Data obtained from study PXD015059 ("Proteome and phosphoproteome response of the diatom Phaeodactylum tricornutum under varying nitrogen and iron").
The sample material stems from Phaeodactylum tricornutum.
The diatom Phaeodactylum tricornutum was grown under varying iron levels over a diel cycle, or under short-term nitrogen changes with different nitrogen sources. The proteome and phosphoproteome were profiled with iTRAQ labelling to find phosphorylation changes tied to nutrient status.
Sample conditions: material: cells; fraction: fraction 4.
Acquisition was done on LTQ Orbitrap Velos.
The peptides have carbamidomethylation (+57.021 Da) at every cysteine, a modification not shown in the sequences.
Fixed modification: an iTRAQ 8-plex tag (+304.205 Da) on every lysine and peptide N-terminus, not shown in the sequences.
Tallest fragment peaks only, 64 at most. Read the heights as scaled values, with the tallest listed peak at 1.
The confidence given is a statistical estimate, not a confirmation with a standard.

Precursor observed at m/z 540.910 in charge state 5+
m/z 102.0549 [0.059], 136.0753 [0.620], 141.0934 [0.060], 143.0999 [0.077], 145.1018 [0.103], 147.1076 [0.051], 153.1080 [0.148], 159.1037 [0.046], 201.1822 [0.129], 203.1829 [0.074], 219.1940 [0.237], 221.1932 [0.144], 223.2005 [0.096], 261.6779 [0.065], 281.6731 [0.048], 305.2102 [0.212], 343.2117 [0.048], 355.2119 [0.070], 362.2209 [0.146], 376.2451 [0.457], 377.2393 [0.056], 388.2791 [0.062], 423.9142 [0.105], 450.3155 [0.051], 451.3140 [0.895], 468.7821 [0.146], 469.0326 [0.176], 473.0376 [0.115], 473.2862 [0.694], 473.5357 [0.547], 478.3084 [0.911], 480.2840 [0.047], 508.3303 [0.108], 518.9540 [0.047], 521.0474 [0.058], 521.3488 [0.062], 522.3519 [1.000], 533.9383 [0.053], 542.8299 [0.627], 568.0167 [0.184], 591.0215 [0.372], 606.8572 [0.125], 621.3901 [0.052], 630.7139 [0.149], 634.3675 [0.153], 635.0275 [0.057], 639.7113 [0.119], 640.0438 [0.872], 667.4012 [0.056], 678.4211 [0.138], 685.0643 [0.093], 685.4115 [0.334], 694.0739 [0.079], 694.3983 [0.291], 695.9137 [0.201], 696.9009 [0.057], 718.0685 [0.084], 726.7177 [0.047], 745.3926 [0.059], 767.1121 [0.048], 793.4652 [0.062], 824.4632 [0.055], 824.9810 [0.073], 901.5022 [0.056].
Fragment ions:
102.0549: immonium E
136.0753: immonium Y
261.6779: y(2)^2
305.2102: tag ion
343.2117: y(3)^2
376.2451: b(1)
451.3140: y(1)
478.3084: b(3)^2
522.3519: y(2)
542.8299: b(4)^2
568.0167: b(7)^3
606.8572: b(5)^2
667.4012: y(6)-H3PO4^2
685.4115: y(3)
695.9137: y(7)-H3PO4^2
824.4632: y(9)-H3PO4^2
901.5022: y(5)-H3PO4
Ranked matches:
#1 AFKEQGKS[Phospho]FYAK [near certain, 99%]
PTMs: phosphorylation on S8; Formula: C94[13C]28H195N28[15N]4O33P; Calculated mass: 2699.5123 Da; Stretches of unproven order: F2-K3, G6-K7, S8-F9